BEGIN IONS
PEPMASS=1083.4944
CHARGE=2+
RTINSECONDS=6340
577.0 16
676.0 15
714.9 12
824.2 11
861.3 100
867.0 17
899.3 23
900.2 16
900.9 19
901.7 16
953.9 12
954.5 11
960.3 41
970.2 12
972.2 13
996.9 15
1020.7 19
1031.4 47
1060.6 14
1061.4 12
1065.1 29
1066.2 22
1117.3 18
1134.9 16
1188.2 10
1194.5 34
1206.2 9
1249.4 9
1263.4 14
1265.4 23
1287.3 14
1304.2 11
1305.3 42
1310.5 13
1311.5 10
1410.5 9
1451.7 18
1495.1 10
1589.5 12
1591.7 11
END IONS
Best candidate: GGVADSC[Nethylmaleimide]WAYAVGQVSDEVK - high
Modifications: N-ethylmaleimide on C7; Precursor error: +0.3 ppm; Intensity explained: 55%; Bond coverage: 8 of 19; Order not shown by the fragments: G1-C7, G13-Q14, S16-K20
Peak annotations: [(861.3, "y8"), (1031.4, "y10"), (1305.3, "b12"), (960.3, "y9"), (1194.5, "y11"), (1265.4, "y12"), (1117.3, "b10-H2O"), (1451.7, "y13"), (577.0, "y5"), (676.0, "y6"), (1287.3, "b12-H2O"), (972.2, "b9"), (714.9, "b7"), (1589.5, "b15"), (1188.2, "b11-H2O"), (1206.2, "b11")]

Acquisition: The digesting enzyme was trypsin. Mass spectrometer: Orbitrap Fusion Lumos. Fragmentation method: CID. Fragment masses are of low resolution, good to about 0.5 m/z.